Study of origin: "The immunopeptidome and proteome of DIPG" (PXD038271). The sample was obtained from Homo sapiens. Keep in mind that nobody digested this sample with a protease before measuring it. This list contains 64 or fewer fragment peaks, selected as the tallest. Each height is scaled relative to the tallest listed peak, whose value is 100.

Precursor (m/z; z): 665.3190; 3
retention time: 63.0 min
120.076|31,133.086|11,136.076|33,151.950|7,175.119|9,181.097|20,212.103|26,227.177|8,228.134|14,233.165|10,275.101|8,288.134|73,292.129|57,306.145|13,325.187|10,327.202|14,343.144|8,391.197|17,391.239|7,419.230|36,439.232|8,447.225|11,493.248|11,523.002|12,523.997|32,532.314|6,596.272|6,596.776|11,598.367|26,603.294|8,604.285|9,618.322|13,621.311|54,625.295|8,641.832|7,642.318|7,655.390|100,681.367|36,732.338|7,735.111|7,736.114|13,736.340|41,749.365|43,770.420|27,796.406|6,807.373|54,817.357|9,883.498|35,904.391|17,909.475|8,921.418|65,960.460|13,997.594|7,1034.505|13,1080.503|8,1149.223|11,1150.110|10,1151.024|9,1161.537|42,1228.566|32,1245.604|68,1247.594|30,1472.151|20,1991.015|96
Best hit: YQVLNMPNLNADQRNGF
Match probability: 0.90
Not ruled out: -
Modifications: none
Formula: C86H132N26O27S
Mass error: -6.2 ppm
Backbone bonds with an ion: 10 of 16
Source protein: Immunoglobulin G-binding protein A (spa, P38507)
Residues the ladder does not order: Y1-Q2, L4-N5, P7-N8, R14-F17
Labelled peaks: [(493.25, "y4+"), (621.31, "y5+"), (736.34, "y6+"), (807.37, "y7+"), (921.42, "y8+"), (1034.51, "y9+"), (1245.60, "y11+"), (292.13, "b2+"), (391.20, "b3+"), (618.32, "b5+"), (749.37, "b6+"), (960.46, "b8+"), (604.29, "y5-NH3+"), (904.39, "y8-NH3+"), (1228.57, "y11-NH3+"), (275.10, "b2-NH3+"), (732.34, "b6-NH3+"), (325.19, "internal-PNL"), (327.20, "internal-VLN"), (343.14, "internal-NMP"), (439.23, "internal-PNLN"), (625.30, "internal-PNLNAD"), (136.08, "imm. Y")]